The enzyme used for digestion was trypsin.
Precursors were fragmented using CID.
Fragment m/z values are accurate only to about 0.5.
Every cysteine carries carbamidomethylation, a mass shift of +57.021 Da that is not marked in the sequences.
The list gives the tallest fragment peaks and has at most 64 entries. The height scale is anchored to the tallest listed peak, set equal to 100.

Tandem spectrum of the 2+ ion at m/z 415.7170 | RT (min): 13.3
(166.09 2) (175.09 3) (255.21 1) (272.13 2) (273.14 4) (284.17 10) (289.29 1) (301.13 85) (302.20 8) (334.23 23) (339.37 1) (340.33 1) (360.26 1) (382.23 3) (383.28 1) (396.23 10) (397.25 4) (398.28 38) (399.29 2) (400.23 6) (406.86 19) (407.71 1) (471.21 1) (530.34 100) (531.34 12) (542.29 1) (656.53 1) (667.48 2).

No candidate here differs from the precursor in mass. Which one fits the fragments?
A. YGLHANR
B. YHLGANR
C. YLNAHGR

Answer: B

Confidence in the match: very strong, 98%
Peaks accounted for:
  175.09 y1
  273.14 a2
  284.17 b2-NH3
  301.13 b2
  334.23 y6^2+
  396.23 b3-H2O
  400.23 y4-NH3
  406.86 precursor-H2O^2+
  530.34 y5
  531.34 y5 isotope